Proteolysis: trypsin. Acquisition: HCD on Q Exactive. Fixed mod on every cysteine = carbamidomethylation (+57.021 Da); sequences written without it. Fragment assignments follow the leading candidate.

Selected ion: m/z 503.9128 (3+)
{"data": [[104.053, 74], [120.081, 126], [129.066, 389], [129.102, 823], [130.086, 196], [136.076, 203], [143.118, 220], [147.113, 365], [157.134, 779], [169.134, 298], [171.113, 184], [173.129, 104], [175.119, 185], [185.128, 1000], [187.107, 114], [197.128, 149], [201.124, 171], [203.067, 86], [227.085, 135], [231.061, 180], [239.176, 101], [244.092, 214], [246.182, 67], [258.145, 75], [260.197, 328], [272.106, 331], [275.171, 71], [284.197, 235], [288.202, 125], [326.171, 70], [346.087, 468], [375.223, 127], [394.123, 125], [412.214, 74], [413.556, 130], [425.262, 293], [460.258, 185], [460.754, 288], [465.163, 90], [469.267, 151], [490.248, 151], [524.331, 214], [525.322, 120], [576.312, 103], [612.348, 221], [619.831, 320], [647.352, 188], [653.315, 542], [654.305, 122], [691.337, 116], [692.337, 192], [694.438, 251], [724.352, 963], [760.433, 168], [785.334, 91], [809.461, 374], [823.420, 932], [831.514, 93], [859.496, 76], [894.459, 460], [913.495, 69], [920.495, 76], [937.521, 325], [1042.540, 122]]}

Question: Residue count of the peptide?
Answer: 14 residues long.

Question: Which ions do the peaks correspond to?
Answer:
m/z 175.119: y1 +R
m/z 288.202: y2 +I
m/z 425.262: y3 +H
m/z 524.331: y4 +V
m/z 694.438: y6 +GL
m/z 809.461: y7 +D
m/z 937.521: y8 +Q
m/z 469.267: y8(2+)
m/z 576.312: y10(2+) +DV
m/z 691.337: y12(2+) +DD
m/z 129.066: b2 +GA
m/z 244.092: b3 +D
m/z 920.495: y8-NH3
m/z 460.258: y8-H2O(2+)
m/z 460.754: y8-NH3(2+)
m/z 346.087: int. DDD

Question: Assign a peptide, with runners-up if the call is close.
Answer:
  GADDDVQDGLVHIR: 99%

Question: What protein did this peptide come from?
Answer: Eukaryotic translation initiation factor eIF1 (PSYICH_LOCUS6184, A0A9P0CSK4), residues 18 to 31.

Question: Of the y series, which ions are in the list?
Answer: y1, y2, y3, y4, y6, y7, y8, y10 and y12.

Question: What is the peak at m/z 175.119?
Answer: Identity of m/z 175.119: y1 - the last residue (R), charge 1+.

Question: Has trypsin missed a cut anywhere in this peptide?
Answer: The peptide contains none.